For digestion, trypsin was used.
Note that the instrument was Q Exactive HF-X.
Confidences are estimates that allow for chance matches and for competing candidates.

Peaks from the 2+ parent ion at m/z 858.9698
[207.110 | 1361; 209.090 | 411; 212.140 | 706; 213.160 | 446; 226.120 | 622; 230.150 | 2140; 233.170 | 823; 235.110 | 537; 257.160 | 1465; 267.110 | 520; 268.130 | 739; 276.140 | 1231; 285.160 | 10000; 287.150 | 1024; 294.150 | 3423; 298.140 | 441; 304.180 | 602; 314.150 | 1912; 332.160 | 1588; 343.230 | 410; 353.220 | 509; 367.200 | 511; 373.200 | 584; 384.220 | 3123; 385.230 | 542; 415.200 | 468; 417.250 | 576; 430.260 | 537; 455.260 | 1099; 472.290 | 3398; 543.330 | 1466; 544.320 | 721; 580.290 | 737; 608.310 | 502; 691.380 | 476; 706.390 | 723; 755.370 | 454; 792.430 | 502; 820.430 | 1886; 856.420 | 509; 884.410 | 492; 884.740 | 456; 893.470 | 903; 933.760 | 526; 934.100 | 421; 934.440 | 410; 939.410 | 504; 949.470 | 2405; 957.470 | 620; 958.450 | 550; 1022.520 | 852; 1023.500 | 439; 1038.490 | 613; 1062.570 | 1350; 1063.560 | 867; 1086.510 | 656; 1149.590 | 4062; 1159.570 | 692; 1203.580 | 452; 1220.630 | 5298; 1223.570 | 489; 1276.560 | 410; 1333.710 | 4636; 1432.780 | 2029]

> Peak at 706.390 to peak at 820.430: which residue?
The two peaks differ by 114.040; this matches asparagine (N), residue mass 114.043.

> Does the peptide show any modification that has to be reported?
Negative.

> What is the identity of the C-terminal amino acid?
Arginine, written R.

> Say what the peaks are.
y4 = 472.290 | y5 +A = 543.330 | y6 +Y = 706.390 | y7 +N = 820.430 | y8 +E = 949.470 | y9 +L = 1062.570 | y10 +S = 1149.590 | y11 +A = 1220.630 | y12 +I = 1333.710 | y13 +V = 1432.780 | b3 +NGL = 285.160 | b4 +V = 384.220 | y4-NH3 = 455.260 | y11-NH3 = 1203.580 | b3-NH3 = 268.130 | b4-NH3 = 367.200 | a3 = 257.160 | int. LV = 213.160 | int. YA = 235.110 | int. YAP = 332.160

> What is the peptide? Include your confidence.
NGLVIASLENYAPLSR, 0.99

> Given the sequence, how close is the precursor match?
Expected m/z 858.9676; deviation +2.6 ppm.

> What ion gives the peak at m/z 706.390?
It is y6 at m/z 706.390: the last 6 residues (YAPLSR), charge 1+.

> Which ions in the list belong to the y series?
y4, y5, y6, y7, y8, y9, y10, y11, y12 and y13.